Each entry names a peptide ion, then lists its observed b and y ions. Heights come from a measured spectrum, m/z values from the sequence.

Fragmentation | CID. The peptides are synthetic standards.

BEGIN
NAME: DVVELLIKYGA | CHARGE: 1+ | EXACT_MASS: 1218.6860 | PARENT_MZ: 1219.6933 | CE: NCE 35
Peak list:
1. [438.235:60] = y4
2. [443.214:40] = b4
3. [551.319:50] = y5
4. [556.298:200] = b5
5. [664.403:20] = y6
6. [669.382:539] = b6
7. [777.487:30] = y7
8. [782.466:370] = b7
9. [906.529:10] = y8
10. [910.561:30] = b8
11. [1073.624:999] = b9
12. [1104.666:30] = y10
13. [1130.646:210] = b10
END

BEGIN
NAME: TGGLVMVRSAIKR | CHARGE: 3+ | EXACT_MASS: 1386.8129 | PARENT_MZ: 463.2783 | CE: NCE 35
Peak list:
1. [159.076:80] = b2
2. [175.119:50] = y1
3. [216.098:140] = b3
4. [303.214:10] = y2
5. [329.182:130] = b4
6. [365.738:50] = y6++
7. [407.734:20] = b8++
8. [415.272:130] = y7++
9. [416.298:40] = y3
10. [428.250:90] = b5
11. [451.250:300] = b9++
12. [480.792:460] = y8++
13. [486.768:10] = b10++
14. [487.335:10] = y4
15. [530.326:999] = y9++
16. [543.310:10] = b11++
17. [559.291:50] = b6
18. [574.367:60] = y5
19. [586.868:220] = y10++
20. [607.358:20] = b12++
21. [615.379:849] = y11++
22. [643.890:420] = y12++
23. [658.359:30] = b7
END

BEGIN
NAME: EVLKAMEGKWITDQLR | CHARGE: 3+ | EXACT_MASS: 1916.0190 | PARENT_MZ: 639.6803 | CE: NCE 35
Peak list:
1. [229.118:69] = b2
2. [288.203:55] = y2
3. [342.202:28] = b3
4. [373.214:28] = y6++
5. [401.212:14] = b7++
6. [416.262:319] = y3
7. [466.253:208] = y7++
8. [470.297:42] = b4
9. [493.771:14] = b9++
10. [530.301:42] = y8++
11. [531.289:222] = y4
12. [541.334:55] = b5
13. [558.812:416] = y9++
14. [586.810:180] = b10++
15. [623.333:194] = y10++
16. [632.336:999] = y5
17. [672.375:55] = b6
18. [688.853:194] = y11++
19. [693.876:69] = b12++
20. [724.372:680] = y12++
21. [745.420:791] = y6
22. [751.390:222] = b13++
23. [788.419:375] = y13++
24. [801.417:208] = b7
25. [815.419:28] = b14++
26. [844.961:389] = y14++
27. [858.439:69] = b8
28. [894.495:28] = y15++
29. [931.500:624] = y7
30. [986.534:264] = b9
31. [1116.616:14] = y9
END

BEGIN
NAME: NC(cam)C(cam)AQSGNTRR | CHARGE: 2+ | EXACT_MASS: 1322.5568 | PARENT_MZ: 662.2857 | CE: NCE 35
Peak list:
1. [275.081:346] = b2
2. [302.170:38] = y5++
3. [331.220:96] = y2
4. [345.686:58] = y6++
5. [409.715:115] = y7++
6. [432.268:96] = y3
7. [435.112:403] = b3
8. [445.234:230] = y8++
9. [506.149:269] = b4
10. [525.249:519] = y9++
11. [546.311:115] = y4
12. [575.230:192] = b10++
13. [603.332:192] = y5
14. [605.264:461] = y10++
15. [634.207:999] = b5
16. [690.364:173] = y6
17. [721.239:96] = b6
18. [778.261:77] = b7
19. [818.423:211] = y7
20. [889.460:96] = y8
21. [892.304:96] = b8
22. [993.351:77] = b9
23. [1049.490:77] = y9
24. [1149.452:826] = b10
END

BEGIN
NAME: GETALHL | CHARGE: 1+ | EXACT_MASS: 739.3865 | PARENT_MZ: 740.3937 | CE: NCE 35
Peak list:
1. [269.161:400] = y2
2. [359.156:20] = b4
3. [382.245:90] = y3
4. [453.282:40] = y4
5. [472.240:50] = b5
6. [554.330:220] = y5
7. [609.299:999] = b6
END

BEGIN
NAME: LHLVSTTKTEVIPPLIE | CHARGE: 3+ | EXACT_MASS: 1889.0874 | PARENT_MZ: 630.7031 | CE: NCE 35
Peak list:
1. [261.145:40] = y2
2. [550.335:20] = b5
3. [568.334:320] = y5
4. [569.840:30] = y10++
5. [605.346:999] = b11++
6. [661.888:769] = b12++
7. [681.418:20] = y6
8. [710.414:30] = b13++
9. [752.430:10] = b7
10. [758.940:30] = b14++
11. [815.482:619] = b15++
12. [872.024:649] = b16++
13. [1322.768:30] = b12
END

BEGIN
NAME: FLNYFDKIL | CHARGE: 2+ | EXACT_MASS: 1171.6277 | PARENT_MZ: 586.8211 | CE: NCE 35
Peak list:
1. [245.186:89] = y2
2. [261.160:178] = b2
3. [373.281:89] = y3
4. [375.203:125] = b3
5. [456.745:107] = y7++
6. [464.732:89] = b7++
7. [488.308:143] = y4
8. [513.287:161] = y8++
9. [521.274:696] = b8++
10. [538.266:161] = b4
11. [635.376:303] = y5
12. [685.334:54] = b5
13. [798.440:196] = y6
14. [800.361:89] = b6
15. [912.483:606] = y7
16. [928.456:428] = b7
17. [1025.567:36] = y8
18. [1041.540:999] = b8
END

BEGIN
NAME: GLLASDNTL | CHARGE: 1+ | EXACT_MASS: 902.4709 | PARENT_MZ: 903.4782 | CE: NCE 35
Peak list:
1. [284.197:20] = b3
2. [355.234:20] = b4
3. [442.266:40] = b5
4. [549.251:130] = y5
5. [557.293:120] = b6
6. [620.289:210] = y6
7. [671.336:150] = b7
8. [733.373:190] = y7
9. [772.384:999] = b8
10. [846.457:30] = y8
END

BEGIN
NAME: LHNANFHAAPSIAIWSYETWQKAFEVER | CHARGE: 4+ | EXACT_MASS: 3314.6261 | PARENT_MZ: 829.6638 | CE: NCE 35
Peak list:
1. [251.150:71] = b2
2. [403.230:54] = y3
3. [417.704:107] = b7++
4. [431.891:36] = y10+++
5. [436.230:36] = b4
6. [439.740:18] = y7++
7. [453.222:107] = b8++
8. [474.905:36] = y11+++
9. [488.741:250] = b9++
10. [532.273:18] = y4
11. [580.783:18] = b11++
12. [637.325:71] = b12++
13. [647.333:54] = y10++
14. [672.844:285] = b13++
15. [679.341:54] = y5
16. [681.671:18] = y16+++
17. [697.342:89] = b6
18. [711.854:36] = y11++
19. [729.386:125] = b14++
20. [750.378:89] = y6
21. [780.727:125] = y19+++
22. [793.386:107] = y12++
23. [804.406:36] = y20+++
24. [813.394:18] = b21+++
25. [865.942:36] = b16++
26. [873.771:54] = y22+++
27. [878.473:54] = y7
28. [879.771:36] = b23+++
29. [905.438:36] = b8
30. [922.794:36] = y23+++
31. [929.942:392] = y14++
32. [960.808:36] = y24+++
33. [976.475:125] = b9
34. [984.487:89] = y25+++
35. [986.484:214] = y15++
36. [1006.532:54] = y8
37. [1011.995:36] = b18++
38. [1022.002:107] = y16++
39. [1062.519:18] = b19++
40. [1068.188:36] = y27+++
41. [1078.544:89] = y17++
42. [1122.060:18] = y18++
43. [1170.587:999] = y19++
44. [1206.105:268] = y20++
45. [1241.624:178] = y21++
46. [1293.659:36] = y10
47. [1310.153:36] = y22++
END

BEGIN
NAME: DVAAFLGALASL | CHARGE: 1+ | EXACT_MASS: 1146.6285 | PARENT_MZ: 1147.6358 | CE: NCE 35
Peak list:
1. [531.314:20] = y6
2. [617.329:40] = b6
3. [644.398:60] = y7
4. [674.351:30] = b7
5. [745.388:250] = b8
6. [791.466:20] = y8
7. [858.472:549] = b9
8. [862.503:10] = y9
9. [929.509:999] = b10
10. [933.540:10] = y10
11. [1016.541:789] = b11
END

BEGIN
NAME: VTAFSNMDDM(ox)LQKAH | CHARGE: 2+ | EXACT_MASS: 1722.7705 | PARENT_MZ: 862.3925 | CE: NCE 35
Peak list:
1. [355.209:207] = y3
2. [419.229:34] = b4
3. [483.267:103] = y4
4. [506.261:34] = b5
5. [596.352:138] = y5
6. [609.766:103] = y10++
7. [620.304:34] = b6
8. [653.282:379] = y11++
9. [726.816:586] = y12++
10. [743.387:551] = y6
11. [749.339:69] = b13++
12. [751.344:207] = b7
13. [762.334:999] = y13++
14. [784.858:241] = b14++
15. [812.858:517] = y14++
16. [866.371:34] = b8
17. [973.441:379] = y8
18. [981.398:310] = b9
19. [1104.481:276] = y9
20. [1218.524:276] = y10
21. [1241.518:207] = b11
22. [1305.556:413] = y11
23. [1369.576:138] = b12
24. [1452.625:103] = y12
25. [1497.671:138] = b13
26. [1523.662:34] = y13
27. [1568.708:723] = b14
END

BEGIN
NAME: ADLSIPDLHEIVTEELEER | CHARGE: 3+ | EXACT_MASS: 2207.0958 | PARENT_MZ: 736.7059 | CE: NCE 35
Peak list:
1. [300.155:20] = b3
2. [304.162:10] = y2
3. [387.187:20] = b4
4. [433.204:30] = y3
5. [453.214:10] = y7++
6. [500.271:50] = b5
7. [546.288:30] = y4
8. [602.814:10] = b11++
9. [652.348:10] = b12++
10. [675.331:100] = y5
11. [692.341:10] = y11++
12. [702.872:10] = b13++
13. [748.883:20] = y12++
14. [804.373:40] = y6
15. [831.915:30] = b15++
16. [854.923:999] = y14++
17. [888.457:30] = b16++
18. [905.421:60] = y7
19. [911.465:100] = y15++
20. [952.978:10] = b17++
21. [954.981:260] = y16++
22. [1004.490:30] = y8
23. [1011.523:80] = y17++
END

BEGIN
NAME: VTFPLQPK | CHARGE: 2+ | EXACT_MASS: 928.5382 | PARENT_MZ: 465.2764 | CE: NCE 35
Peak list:
1. [201.123:290] = b2
2. [244.166:70] = y2
3. [291.684:20] = y5++
4. [348.192:40] = b3
5. [365.218:879] = y6++
6. [372.224:10] = y3
7. [415.742:50] = y7++
8. [485.308:20] = y4
9. [558.329:10] = b5
10. [582.361:749] = y5
11. [686.387:70] = b6
12. [729.429:999] = y6
13. [830.477:60] = y7
END

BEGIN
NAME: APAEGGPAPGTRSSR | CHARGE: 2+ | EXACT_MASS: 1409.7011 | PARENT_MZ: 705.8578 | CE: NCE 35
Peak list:
1. [240.134:10] = b3
2. [262.151:10] = y2
3. [349.183:60] = y3
4. [369.177:60] = b4
5. [380.707:20] = y7++
6. [426.198:20] = b5
7. [464.752:80] = y9++
8. [483.220:50] = b6
9. [493.262:50] = y10++
10. [505.284:10] = y4
11. [521.773:999] = y11++
12. [580.273:30] = b7
13. [586.294:140] = y12++
14. [606.332:20] = y5
15. [618.802:10] = b14++
16. [621.813:300] = y13++
17. [651.310:130] = b8
18. [663.353:20] = y6
19. [670.339:160] = y14++
20. [760.406:140] = y7
21. [928.496:50] = y9
22. [985.517:30] = y10
23. [1042.539:80] = y11
24. [1062.533:40] = b12
25. [1149.565:20] = b13
26. [1171.581:10] = y12
27. [1236.597:60] = b14
28. [1242.619:20] = y13
END